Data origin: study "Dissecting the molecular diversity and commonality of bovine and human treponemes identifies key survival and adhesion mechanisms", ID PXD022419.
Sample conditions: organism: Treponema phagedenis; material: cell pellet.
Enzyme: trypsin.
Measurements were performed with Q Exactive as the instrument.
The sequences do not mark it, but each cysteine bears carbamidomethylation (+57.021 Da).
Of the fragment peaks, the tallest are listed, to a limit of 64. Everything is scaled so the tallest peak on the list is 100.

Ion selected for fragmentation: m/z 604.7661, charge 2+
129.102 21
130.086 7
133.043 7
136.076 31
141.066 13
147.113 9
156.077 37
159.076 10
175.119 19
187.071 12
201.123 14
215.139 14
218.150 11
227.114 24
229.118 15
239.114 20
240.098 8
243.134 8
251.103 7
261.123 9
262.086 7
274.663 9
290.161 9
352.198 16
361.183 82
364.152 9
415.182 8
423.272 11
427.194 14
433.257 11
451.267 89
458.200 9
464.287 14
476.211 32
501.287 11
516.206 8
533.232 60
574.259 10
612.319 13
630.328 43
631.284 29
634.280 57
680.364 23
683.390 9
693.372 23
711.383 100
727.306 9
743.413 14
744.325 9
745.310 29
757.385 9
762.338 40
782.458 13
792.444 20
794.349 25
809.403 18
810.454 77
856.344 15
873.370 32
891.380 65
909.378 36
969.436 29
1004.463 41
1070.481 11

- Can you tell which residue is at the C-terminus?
  H = histidine.

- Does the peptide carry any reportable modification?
  No.

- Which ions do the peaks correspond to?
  {"y1+": 156.077, "y8+": 909.378, "imm. Y": 136.076, "y6+": 631.284, "y7+": 794.349, "y2+": 227.114, "y4+": 427.194, "b2+": 187.071, "y5+": 574.259, "a2+": 159.076, "b4+": 415.182}

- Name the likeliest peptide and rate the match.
  ADIDYGFAEAH
Confidence: 0.99

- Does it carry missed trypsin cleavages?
  No missed sites.

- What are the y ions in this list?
  y1, y2, y4, y5, y6, y7 and y8.